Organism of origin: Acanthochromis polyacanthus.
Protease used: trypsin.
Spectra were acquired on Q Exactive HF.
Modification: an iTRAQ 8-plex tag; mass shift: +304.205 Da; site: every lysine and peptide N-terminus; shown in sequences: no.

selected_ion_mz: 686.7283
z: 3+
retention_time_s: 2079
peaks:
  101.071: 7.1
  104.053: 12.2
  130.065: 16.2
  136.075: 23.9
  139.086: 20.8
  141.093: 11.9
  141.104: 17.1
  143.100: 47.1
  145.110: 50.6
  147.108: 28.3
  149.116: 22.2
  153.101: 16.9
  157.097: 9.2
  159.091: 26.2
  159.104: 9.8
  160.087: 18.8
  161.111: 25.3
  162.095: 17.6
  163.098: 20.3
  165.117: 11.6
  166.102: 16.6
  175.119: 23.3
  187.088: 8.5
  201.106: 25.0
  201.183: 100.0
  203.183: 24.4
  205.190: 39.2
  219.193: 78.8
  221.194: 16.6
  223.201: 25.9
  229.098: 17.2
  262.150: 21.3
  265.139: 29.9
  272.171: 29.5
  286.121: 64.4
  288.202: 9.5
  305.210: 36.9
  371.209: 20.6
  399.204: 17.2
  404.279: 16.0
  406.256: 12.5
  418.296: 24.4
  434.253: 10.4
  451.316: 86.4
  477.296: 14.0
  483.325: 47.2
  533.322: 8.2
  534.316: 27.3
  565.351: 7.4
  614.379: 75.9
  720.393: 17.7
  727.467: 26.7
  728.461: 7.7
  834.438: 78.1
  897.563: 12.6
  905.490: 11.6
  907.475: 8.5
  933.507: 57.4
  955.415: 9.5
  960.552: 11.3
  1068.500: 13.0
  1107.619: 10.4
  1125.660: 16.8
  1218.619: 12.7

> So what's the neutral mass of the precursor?
2057.163 Da, obtained as 3 × (m/z − 1.00728).

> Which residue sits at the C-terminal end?
K, that is, lysine.

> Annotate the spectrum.
m/z 451.316: y1 +K
m/z 614.379: y2 +Y
m/z 727.467: y3 +I
m/z 897.563: y5 +GL
m/z 1125.660: y7 +PM
m/z 406.256: b1 +T
m/z 477.296: b2 +A
m/z 534.316: b3 +G
m/z 720.393: b4 +W
m/z 834.438: b5 +N
m/z 933.507: b6 +V
m/z 1218.619: b9 +PMG
m/z 286.121: internal-PMG
m/z 399.204: internal-PMGL
m/z 104.053: imm(M)
m/z 136.075: imm(Y)
m/z 159.091: imm(W)
m/z 305.210: cleaved tag

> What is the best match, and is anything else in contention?
TAGWNVPMGLIYK
Chance of being right: 99%

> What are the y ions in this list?
y1, y2, y3, y5 and y7.